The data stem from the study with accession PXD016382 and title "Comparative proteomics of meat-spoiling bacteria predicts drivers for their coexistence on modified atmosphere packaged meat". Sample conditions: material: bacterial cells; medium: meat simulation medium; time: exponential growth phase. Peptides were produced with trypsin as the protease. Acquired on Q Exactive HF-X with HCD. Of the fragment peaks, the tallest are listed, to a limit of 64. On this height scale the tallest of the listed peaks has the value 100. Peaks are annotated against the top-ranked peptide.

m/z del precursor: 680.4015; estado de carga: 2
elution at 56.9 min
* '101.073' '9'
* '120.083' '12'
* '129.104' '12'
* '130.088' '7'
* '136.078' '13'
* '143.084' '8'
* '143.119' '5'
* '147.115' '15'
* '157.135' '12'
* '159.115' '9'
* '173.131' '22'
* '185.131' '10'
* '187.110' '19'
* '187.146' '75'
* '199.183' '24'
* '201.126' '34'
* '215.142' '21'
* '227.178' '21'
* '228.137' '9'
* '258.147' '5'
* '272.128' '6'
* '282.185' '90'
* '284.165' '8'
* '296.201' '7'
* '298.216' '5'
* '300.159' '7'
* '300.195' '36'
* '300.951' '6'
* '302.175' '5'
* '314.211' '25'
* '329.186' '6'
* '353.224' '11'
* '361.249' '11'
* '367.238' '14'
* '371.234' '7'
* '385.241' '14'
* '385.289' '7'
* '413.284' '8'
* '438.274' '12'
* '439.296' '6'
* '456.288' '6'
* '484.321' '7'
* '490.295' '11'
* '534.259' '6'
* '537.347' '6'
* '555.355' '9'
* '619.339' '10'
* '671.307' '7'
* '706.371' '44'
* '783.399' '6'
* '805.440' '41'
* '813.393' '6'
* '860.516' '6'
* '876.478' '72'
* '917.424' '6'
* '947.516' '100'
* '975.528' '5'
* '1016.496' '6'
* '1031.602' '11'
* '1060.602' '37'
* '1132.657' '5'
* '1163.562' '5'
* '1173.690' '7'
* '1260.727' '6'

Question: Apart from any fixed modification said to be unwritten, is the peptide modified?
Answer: None.

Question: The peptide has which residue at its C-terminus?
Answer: K, lysine.

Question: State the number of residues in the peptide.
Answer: Length: 13 residues.

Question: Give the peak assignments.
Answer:
147.115 → y1 +K
361.249 → y3 +TI
490.295 → y4 +E
619.339 → y5 +E
706.371 → y6 +S
805.440 → y7 +V
876.478 → y8 +A
947.516 → y9 +A
1060.602 → y10 +L
1173.690 → y11 +L
1260.727 → y12 +S
187.110 → b2 +VS
300.195 → b3 +L
413.284 → b4 +L
484.321 → b5 +A
555.355 → b6 +A
129.104 → y1-18
130.088 → y1-17
282.185 → b3-18
537.347 → b6-18
159.115 → a2
385.289 → a4
143.084 → int. AA
157.135 → int. LA-28
173.131 → int. SL-28
185.131 → int. LA
187.146 → int. TI-28
199.183 → int. LL-28
201.126 → int. SL
215.142 → int. TI
227.178 → int. LL
258.147 → int. AVS
296.201 → int. SLL-18
298.216 → int. LLA
314.211 → int. SLL
329.186 → int. AAVS

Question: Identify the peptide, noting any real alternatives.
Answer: VSLLAAVSEETIK
How sure: 99%

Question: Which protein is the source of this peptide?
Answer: Alanine--tRNA ligase (alaS, A0AAW9K365, Carnobacterium maltaromaticum), residues 817 to 829.